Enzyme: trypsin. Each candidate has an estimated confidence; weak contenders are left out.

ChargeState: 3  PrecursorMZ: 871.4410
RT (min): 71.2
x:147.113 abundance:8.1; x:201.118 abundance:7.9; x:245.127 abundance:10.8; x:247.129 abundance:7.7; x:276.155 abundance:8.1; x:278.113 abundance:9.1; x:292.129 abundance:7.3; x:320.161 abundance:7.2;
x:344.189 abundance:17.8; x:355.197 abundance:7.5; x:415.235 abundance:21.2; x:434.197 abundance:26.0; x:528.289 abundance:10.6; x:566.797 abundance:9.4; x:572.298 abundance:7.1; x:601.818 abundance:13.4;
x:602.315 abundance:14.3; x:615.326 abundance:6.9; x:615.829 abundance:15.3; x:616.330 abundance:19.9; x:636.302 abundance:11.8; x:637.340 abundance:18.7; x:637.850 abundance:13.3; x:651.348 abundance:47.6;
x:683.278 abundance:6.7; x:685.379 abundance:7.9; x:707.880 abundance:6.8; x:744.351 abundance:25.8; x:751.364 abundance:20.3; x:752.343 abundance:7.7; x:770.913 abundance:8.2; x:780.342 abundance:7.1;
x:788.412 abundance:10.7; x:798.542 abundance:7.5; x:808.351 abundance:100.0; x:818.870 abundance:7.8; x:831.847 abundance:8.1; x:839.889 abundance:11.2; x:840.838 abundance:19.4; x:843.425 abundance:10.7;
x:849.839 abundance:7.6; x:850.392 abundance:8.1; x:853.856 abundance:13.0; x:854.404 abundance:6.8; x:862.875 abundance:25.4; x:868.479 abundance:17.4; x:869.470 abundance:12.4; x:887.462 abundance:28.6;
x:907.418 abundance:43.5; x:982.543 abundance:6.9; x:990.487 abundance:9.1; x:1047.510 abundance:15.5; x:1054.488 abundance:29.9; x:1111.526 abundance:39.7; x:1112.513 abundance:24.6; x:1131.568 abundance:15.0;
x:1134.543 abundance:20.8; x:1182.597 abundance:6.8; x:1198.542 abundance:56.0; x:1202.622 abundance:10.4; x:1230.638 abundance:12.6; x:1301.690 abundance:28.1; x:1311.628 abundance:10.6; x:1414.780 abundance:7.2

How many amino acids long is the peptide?
24 residues long.

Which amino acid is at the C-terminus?
Lysine, written K.

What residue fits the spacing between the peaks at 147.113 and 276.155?
Peak-to-peak difference 129.042; matches glutamate (E), residue mass 129.043.

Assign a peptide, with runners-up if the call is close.
* VGYNPEKVPFVAISGFVGDNM[+15.9949]VEK (confident)

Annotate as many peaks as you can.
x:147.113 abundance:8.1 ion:y1; x:201.118 abundance:7.9 ion:unknown; x:245.127 abundance:10.8 ion:internal PF; x:247.129 abundance:7.7 ion:unknown; x:276.155 abundance:8.1 ion:y2; x:278.113 abundance:9.1 ion:internal YN; x:292.129 abundance:7.3 ion:internal SGF; x:320.161 abundance:7.2 ion:b3;
x:344.189 abundance:17.8 ion:unknown; x:355.197 abundance:7.5 ion:internal PEK; x:415.235 abundance:21.2 ion:internal PFVA; x:434.197 abundance:26.0 ion:unknown; x:528.289 abundance:10.6 ion:unknown; x:566.797 abundance:9.4 ion:unknown; x:572.298 abundance:7.1 ion:unknown; x:601.818 abundance:13.4 ion:unknown;
x:602.315 abundance:14.3 ion:unknown; x:615.326 abundance:6.9 ion:unknown; x:615.829 abundance:15.3 ion:b11^2+; x:616.330 abundance:19.9 ion:b11^2+ isotope; x:636.302 abundance:11.8 ion:y5; x:637.340 abundance:18.7 ion:unknown; x:637.850 abundance:13.3 ion:unknown; x:651.348 abundance:47.6 ion:b12^2+;
x:683.278 abundance:6.7 ion:unknown; x:685.379 abundance:7.9 ion:unknown; x:707.880 abundance:6.8 ion:unknown; x:744.351 abundance:25.8 ion:y7-CH4SO; x:751.364 abundance:20.3 ion:unknown; x:752.343 abundance:7.7 ion:unknown; x:770.913 abundance:8.2 ion:b15-H2O^2+; x:780.342 abundance:7.1 ion:unknown;
x:788.412 abundance:10.7 ion:unknown; x:798.542 abundance:7.5 ion:unknown; x:808.351 abundance:100.0 ion:y7; x:818.870 abundance:7.8 ion:unknown; x:831.847 abundance:8.1 ion:unknown; x:839.889 abundance:11.2 ion:unknown; x:840.838 abundance:19.4 ion:unknown; x:843.425 abundance:10.7 ion:y8-CH4SO;
x:849.839 abundance:7.6 ion:unknown; x:850.392 abundance:8.1 ion:unknown; x:853.856 abundance:13.0 ion:unknown; x:854.404 abundance:6.8 ion:unknown; x:862.875 abundance:25.4 ion:unknown; x:868.479 abundance:17.4 ion:unknown; x:869.470 abundance:12.4 ion:unknown; x:887.462 abundance:28.6 ion:b8;
x:907.418 abundance:43.5 ion:y8; x:982.543 abundance:6.9 ion:unknown; x:990.487 abundance:9.1 ion:y9-CH4SO; x:1047.510 abundance:15.5 ion:y10-CH4SO; x:1054.488 abundance:29.9 ion:y9; x:1111.526 abundance:39.7 ion:unknown; x:1112.513 abundance:24.6 ion:unknown; x:1131.568 abundance:15.0 ion:unknown;
x:1134.543 abundance:20.8 ion:y11-CH4SO; x:1182.597 abundance:6.8 ion:unknown; x:1198.542 abundance:56.0 ion:y11; x:1202.622 abundance:10.4 ion:unknown; x:1230.638 abundance:12.6 ion:unknown; x:1301.690 abundance:28.1 ion:b12; x:1311.628 abundance:10.6 ion:y12; x:1414.780 abundance:7.2 ion:b13

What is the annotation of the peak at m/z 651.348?
The ion b12^2+ gives the peak at m/z 651.348; it corresponds to the first 12 residues (VGYNPEKVPFVA), charge 2+.

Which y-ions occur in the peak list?
y1, y2, y5, y7, y8, y9, y11 and y12.